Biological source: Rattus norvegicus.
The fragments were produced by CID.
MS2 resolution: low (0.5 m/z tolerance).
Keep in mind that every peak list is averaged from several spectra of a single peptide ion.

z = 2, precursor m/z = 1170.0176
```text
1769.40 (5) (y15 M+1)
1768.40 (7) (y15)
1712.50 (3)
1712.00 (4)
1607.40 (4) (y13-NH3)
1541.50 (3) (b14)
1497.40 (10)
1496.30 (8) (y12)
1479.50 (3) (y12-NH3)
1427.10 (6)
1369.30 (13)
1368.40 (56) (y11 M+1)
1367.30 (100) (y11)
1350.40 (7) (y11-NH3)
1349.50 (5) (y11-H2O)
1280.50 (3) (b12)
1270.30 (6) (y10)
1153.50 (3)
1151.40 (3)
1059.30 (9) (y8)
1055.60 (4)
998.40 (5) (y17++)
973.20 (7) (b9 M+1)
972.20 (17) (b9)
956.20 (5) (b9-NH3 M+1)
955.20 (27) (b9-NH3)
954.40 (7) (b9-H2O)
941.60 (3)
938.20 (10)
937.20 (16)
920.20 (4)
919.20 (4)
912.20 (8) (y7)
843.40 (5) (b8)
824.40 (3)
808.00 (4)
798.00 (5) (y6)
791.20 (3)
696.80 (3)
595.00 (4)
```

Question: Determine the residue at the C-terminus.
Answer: Lysine (K).

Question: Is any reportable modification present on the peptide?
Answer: Yes. To be listed: carbamidomethylation on C16 and carbamidomethylation on C19.

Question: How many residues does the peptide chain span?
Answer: Its length is 20 residues.

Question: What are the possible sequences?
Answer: TELNLGSQEPPNFNTC(cam)TEC(cam)K (99%)

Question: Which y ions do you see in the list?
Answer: y6, y7, y8, y10, y11, y12, y15 and y17.

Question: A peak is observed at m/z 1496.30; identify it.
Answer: The ion y12 accounts for m/z 1496.30: the last 12 residues (EPPNFNTCTECK), charge 1+.